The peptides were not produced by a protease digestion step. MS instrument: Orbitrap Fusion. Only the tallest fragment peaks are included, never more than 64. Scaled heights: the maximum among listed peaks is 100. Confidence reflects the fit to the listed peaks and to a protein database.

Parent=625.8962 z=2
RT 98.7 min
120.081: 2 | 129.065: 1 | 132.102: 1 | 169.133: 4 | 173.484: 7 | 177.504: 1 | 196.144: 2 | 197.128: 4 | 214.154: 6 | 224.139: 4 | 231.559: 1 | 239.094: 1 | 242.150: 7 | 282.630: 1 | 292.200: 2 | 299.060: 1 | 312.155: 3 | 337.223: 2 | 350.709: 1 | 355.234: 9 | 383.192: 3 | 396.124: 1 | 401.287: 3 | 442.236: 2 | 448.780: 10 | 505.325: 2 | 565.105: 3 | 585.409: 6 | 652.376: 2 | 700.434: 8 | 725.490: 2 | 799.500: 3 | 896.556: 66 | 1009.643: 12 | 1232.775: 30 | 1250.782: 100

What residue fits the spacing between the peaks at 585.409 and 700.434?
A gap of 115.025 fits aspartate (D), residue mass 115.027.

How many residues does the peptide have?
11 residues.

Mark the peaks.
1250.782 (precursor), 896.556 (y(8)), 1009.643 (y(9)), 448.780 (y(8)²⁺), 355.234 (b(3)), 700.434 (y(6)), 242.150 (b(2)), 214.154 (a(2)), 585.409 (y(5)), 224.139 (b(2)-H2O), 197.128 (internal-PV), 169.133 (internal-PV-CO), 383.192 (internal-PVDA), 312.155 (internal-PVD), 401.287 (y(3)), 799.500 (y(7)), 337.223 (b(3)-H2O), 505.325 (y(9)²⁺), 652.376 (internal-PVDAIR), 132.102 (y(1))

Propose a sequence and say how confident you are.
{"QLLPVDAIRIL": "secure"}

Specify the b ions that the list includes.
b2 and b3.